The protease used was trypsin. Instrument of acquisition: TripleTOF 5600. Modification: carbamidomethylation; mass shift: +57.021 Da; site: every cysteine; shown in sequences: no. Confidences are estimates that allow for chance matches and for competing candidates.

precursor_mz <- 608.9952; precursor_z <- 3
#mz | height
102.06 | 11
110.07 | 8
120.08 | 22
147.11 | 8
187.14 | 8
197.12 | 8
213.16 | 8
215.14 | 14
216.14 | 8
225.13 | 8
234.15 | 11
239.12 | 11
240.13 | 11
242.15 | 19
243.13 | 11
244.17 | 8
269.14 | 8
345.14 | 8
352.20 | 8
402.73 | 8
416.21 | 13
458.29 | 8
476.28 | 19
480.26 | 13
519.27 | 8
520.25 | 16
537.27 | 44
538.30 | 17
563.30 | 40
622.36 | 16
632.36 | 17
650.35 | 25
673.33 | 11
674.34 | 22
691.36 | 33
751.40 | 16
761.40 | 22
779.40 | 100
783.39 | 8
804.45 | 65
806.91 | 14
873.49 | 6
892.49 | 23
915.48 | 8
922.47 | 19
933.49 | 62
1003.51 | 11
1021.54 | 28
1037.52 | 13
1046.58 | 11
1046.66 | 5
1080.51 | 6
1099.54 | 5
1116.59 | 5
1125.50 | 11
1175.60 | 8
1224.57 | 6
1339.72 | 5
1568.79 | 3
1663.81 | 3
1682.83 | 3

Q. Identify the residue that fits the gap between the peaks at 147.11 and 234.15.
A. They sit 87.04 apart, and that matches serine (S) (residue mass 87.03).

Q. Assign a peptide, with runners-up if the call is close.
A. HTLQGLEIELQSELSK (99%)

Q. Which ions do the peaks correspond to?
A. 110.07 is imm H | 147.11 is y1 | 187.14 is TL-CO internal | 215.14 is TL internal | 216.14 is y2-H2O | 234.15 is y2 | 239.12 is b2 | 269.14 is b5++ | 345.14 is QSE internal | 352.20 is b3 | 402.73 is y7++ | 476.28 is y4 | 480.26 is b4 | 519.27 is b5-H2O | 520.25 is b5-NH3 | 537.27 is b5 | 563.30 is y5 | 632.36 is b6-H2O | 650.35 is b6 | 674.34 is y6-NH3 | 691.36 is y6 | 761.40 is b7-H2O | 779.40 is b7 | 804.45 is y7 | 892.49 is b8 | 915.48 is y8-H2O | 933.49 is y8 | 1003.51 is b9-H2O | 1021.54 is b9 | 1046.58 is y9 | 1116.59 is b10-H2O | 1175.60 is y10

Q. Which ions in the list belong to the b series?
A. b2, b3, b4, b5, b6, b7, b8 and b9.

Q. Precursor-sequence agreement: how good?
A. The calculated m/z comes out at 608.9949, for an error of +0.5 ppm.

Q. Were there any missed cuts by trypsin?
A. None were missed.

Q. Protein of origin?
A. Keratin 15 (LOC109051528, A0A8C2KGD9), residues 334 to 349 (not unique: other genes encoding it, 1).